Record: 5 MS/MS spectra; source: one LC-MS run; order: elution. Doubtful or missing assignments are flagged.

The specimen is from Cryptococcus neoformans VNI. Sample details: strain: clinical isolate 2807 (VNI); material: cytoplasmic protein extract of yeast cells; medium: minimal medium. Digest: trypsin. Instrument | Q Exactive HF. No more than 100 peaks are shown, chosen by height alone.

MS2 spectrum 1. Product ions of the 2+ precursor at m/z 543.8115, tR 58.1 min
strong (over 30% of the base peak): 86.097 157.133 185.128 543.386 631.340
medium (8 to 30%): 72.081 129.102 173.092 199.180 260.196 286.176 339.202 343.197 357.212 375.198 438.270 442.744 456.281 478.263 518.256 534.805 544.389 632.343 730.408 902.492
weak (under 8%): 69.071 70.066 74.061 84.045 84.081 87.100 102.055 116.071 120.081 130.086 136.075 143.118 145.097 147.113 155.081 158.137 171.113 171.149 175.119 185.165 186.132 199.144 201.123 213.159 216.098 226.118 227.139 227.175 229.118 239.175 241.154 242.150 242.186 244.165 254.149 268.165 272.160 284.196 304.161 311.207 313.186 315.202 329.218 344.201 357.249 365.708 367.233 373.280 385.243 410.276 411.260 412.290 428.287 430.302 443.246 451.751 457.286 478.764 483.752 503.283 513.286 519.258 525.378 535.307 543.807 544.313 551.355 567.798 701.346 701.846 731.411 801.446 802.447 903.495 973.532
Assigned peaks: no ion series assigned
Proposed peptide: no peptide assigned

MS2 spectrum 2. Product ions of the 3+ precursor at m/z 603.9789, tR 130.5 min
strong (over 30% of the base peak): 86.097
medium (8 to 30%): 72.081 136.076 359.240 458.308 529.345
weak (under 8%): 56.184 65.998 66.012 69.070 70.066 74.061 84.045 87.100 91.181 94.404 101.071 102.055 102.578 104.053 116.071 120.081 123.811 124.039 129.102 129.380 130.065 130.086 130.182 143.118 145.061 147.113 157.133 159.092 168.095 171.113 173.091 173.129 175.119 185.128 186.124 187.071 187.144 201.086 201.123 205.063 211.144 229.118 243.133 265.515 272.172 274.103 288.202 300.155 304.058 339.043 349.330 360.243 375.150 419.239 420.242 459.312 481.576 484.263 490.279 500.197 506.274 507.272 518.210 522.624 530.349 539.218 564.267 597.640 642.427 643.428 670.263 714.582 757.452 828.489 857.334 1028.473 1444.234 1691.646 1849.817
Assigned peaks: no ion series assigned
Proposed peptide: unidentified

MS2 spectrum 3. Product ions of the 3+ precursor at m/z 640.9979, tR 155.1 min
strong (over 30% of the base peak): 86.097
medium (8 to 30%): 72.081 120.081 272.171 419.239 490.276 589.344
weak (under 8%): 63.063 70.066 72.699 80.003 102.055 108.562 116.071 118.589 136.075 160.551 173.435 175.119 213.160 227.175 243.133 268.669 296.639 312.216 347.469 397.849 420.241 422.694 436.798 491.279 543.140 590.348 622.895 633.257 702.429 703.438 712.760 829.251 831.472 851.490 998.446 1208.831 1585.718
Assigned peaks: no ion series assigned
Proposed peptide: none found

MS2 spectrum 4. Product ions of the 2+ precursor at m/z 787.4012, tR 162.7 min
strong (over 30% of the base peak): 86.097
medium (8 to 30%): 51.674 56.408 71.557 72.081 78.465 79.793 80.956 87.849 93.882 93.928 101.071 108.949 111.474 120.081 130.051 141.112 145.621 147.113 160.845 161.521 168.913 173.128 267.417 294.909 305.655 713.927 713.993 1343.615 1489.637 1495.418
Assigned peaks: no ion series assigned
Proposed peptide: not identified

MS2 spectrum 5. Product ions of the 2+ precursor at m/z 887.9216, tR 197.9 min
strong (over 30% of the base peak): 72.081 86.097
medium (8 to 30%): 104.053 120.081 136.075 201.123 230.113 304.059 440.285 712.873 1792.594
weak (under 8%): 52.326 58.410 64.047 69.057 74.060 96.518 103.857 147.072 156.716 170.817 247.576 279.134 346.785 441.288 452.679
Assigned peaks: no ion series assigned
Proposed peptide: none found